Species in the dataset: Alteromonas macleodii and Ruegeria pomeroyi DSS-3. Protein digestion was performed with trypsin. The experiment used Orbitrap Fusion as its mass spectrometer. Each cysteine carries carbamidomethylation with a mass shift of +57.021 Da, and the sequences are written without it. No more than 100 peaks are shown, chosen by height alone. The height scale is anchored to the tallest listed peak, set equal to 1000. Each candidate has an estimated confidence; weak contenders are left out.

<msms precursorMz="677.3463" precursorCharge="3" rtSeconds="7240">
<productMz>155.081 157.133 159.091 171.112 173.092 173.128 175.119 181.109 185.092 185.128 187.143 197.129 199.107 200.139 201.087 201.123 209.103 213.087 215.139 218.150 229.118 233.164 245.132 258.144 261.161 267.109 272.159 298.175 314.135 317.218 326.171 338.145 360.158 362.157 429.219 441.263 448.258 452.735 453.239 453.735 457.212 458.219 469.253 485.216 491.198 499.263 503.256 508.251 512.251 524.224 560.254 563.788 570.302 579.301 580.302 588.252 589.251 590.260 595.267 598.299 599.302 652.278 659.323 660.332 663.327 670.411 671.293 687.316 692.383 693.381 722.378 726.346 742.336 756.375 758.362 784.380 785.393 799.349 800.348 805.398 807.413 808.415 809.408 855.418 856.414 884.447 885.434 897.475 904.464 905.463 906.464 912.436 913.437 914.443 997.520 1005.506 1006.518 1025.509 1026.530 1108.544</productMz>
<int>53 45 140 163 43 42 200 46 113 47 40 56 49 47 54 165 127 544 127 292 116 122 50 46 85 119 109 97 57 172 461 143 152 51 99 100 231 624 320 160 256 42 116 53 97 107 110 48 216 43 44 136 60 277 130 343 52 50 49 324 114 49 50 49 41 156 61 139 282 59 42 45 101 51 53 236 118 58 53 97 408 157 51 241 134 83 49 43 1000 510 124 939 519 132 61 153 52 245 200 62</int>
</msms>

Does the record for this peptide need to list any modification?
Modifications to report: none.

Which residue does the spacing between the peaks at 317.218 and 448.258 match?
Delta = 131.040; match: methionine (M) (residue mass 131.040).

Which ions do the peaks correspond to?
218.15 [y2 +AK]; 317.22 [y3 +V]; 448.26 [y4 +M]; 579.30 [y5 +M]; 692.38 [y6 +I]; 807.41 [y7 +D]; 904.46 [y8 +P]; 452.74 [y8^2]; 1005.51 [y9 +T]; 503.26 [y9^2]; 885.43 [y16^2]; 261.16 [b2 +LF]; 469.25 [b4 +AH]; 598.30 [b5 +E]; 784.38 [b6 +W]; 855.42 [b7 +A]; 912.44 [b8 +G]; 1025.51 [b9 +I]; 563.79 [b10^2 +T]; 200.14 [y2-H2O]; 201.12 [y2-NH3]; 1108.54 [b10-H2O]; 233.16 [a2]; 441.26 [a4]; 570.30 [a5]; 884.45 [a8]; 997.52 [a9]; 171.11 [GI internal]; 181.11 [AH-CO internal]; 185.09 [PD-CO internal]; 187.14 [IT-CO internal]; 197.13 [IT-H2O internal]; 199.11 [TP internal]; 209.10 [AH internal]; 213.09 [PD internal]; 215.14 [IT internal]; 229.12 [DI internal]; 245.13 [IM internal]; 267.11 [HE internal]; 272.16 [GIT internal]; 314.14 [TPD internal]; 326.17 [PDI internal]; 338.15 [AHE internal]; 360.16 [DIM internal]; 362.16 [MMV internal]; 457.21 [PDIM internal]; 485.22 [FAHE internal]; 491.20 [DIMM internal]; 524.22 [AHEW internal]; 588.25 [PDIMM internal]; 687.32 [PDIMMV internal]; 159.09 [imm W]; 453.24 [y8^2+i]; 458.22 [PDIM internal+i]; 580.30 [y5+i]; 589.25 [PDIMM internal+i]; 599.30 [b5+i]; 693.38 [y6+i]; 808.42 [y7+i]; 856.41 [b7+i]; 905.46 [y8+i]; 906.46 [y8+2i]; 913.44 [b8+i]; 914.44 [b8+2i]; 1006.52 [y9+i]

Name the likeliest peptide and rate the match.
#1 LFAHEWAGITPDIMMVAK, probability 0.99

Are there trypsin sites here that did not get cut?
No, none.

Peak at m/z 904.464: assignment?
Ion: y8. m/z: 904.464. Corresponds to the last 8 residues (PDIMMVAK), charge 1+.